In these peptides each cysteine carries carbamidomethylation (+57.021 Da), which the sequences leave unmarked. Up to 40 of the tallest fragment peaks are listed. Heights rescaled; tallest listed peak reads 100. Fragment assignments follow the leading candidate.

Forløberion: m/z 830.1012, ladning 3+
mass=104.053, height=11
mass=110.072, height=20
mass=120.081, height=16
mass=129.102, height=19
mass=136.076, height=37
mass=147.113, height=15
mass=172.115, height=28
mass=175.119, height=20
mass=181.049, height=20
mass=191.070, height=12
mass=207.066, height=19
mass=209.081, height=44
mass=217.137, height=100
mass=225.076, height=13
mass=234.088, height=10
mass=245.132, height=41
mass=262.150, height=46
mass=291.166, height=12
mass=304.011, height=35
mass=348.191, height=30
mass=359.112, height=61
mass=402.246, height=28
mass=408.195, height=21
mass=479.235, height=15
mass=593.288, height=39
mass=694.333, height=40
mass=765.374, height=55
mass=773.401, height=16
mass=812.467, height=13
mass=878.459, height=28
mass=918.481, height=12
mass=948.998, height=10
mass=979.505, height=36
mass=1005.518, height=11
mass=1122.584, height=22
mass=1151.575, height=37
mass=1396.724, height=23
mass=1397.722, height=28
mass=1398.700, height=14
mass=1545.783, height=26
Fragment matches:
147.113,y1 +K
291.166,y3 +SG
348.191,y4 +G
593.288,y7 +GST
694.333,y8 +T
765.374,y9 +A
878.459,y10 +I
979.505,y11 +T
1545.783,y16
773.401,y16^2
948.998,y19^2 +LTH
1122.584,y22^2 +YAL
245.132,b2 +ML
408.195,b3 +Y
479.235,b4 +A
129.102,y1-H2O
217.137,a2
104.053,imm M
110.072,imm H
136.076,imm Y
Candidates:
1) MLYALLTHPQNNLTIATGSTGSGK | 99%
Modifications: none | Bond coverage: 13 of 23 | Precursor neutral mass: 2487.282 Da

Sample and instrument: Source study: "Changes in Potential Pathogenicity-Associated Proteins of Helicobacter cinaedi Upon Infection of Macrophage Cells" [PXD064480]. The sample is from Helicobacter cinaedi CCUG 18818 = ATCC BAA-847. Conditions of this sample: strain: ATCC BAA-847. Proteins were subjected to digestion with trypsin. MS instrument: Q Exactive HF.